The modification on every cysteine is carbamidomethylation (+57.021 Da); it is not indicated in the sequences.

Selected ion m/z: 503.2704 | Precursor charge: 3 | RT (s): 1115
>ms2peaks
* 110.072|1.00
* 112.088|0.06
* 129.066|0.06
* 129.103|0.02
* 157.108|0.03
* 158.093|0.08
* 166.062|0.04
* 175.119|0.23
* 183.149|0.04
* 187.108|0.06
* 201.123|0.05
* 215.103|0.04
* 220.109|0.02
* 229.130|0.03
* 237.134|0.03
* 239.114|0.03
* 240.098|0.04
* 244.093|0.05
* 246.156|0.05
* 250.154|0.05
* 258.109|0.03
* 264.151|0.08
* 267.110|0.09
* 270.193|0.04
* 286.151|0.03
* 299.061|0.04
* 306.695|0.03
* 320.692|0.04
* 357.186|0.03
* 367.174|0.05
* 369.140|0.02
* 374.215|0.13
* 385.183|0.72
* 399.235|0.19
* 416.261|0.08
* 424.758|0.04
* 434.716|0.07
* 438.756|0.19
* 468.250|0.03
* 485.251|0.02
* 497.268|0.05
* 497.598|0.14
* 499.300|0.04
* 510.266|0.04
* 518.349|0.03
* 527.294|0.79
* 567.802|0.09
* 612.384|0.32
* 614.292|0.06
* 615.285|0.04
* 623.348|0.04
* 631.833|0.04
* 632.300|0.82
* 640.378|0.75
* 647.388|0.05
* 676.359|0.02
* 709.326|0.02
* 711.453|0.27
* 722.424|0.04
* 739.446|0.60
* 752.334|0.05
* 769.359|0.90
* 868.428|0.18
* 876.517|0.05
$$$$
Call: RIEQIVHEEQAR
Confidence: very high
Mods: none
Mass error: -0.6 ppm
Bond coverage: 10 of 11
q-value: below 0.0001
Protein match: Proline--tRNA ligase (proS, A1B1L0)
Order not fixed by the main ion series: none
Matched peaks:
  110.072 imm(H)
  112.088 imm(R-NH3)
  157.108 y1-H2O
  158.093 y1-NH3
  175.119 y1
  229.130 y2-NH3
  237.134 int. VH
  239.114 int. HE-CO
  240.098 int. EQ-H2O
  246.156 y2
  258.109 int. EQ
  264.151 b4++
  267.110 int. HE
  270.193 b2
  320.692 b5++
  357.186 y3-NH3
  374.215 y3
  385.183 y6++
  399.235 b3
  434.716 y7++
  438.756 b7++
  485.251 y4-H2O
  497.268 precursor-H2O+++
  497.598 precursor-NH3+++
  499.300 a4
  510.266 b4-NH3
  527.294 b4
  567.802 b9++
  612.384 a5
  614.292 y5-H2O
  623.348 b5-NH3
  631.833 b10++
  632.300 y5
  640.378 b5
  676.359 y11++
  711.453 a6
  722.424 b6-NH3
  739.446 b6
  752.334 y6-NH3
  769.359 y6
  868.428 y7

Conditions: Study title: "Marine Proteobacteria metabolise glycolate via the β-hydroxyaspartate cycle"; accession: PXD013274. The sample under study is from Paracoccus denitrificans PD1222. Conditions of this sample: strain: PD1222; material: cells; time: mid-exponential phase; extract: SDS lysate, tryptic peptides (SP3). Proteins were proteolysed with trypsin. Measured on Q Exactive.